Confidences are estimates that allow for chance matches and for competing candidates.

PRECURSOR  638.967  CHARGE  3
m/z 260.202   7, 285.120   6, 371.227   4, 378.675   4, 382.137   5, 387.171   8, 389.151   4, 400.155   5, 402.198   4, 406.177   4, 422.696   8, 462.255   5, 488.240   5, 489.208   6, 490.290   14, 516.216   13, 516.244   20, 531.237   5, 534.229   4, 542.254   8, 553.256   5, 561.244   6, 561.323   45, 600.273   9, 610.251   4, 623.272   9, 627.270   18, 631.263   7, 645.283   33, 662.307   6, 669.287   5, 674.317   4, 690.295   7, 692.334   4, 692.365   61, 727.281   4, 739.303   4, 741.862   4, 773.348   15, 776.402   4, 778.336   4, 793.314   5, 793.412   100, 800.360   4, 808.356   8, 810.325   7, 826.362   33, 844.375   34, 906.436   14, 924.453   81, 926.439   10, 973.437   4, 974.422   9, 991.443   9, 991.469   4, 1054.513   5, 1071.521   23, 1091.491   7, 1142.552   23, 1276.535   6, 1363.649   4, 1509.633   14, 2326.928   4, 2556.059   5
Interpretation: NSTNVEQAFMTMATEIK (99%)
Modified residues: none | Theoretical neutral mass: 1913.8863 Da
Assigned peaks: y7 (793.412); y8 (924.453); y6 (692.365); y5 (561.323); b8 (844.375); b8-H2O (826.362); b6 (645.283); y10 (1142.552); y9 (1071.521); b5 (516.244); b6-H2O (627.270); b7 (773.348); b14-NH3 (1509.633); y4 (490.290); y8-H2O (906.436); b9 (991.443); b9-NH3 (974.422); y2 (260.202); b3-H2O (285.120); y9-NH3 (1054.513); y3-H2O (371.227); b9-H2O (973.437); internal-STNV (402.198)

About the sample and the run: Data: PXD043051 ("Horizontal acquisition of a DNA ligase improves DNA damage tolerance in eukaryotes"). The sample originates from Adineta vaga. Sample conditions: material: whole animal soluble protein extract. Cleavage enzyme: trypsin. Analysis was carried out on timsTOF Pro.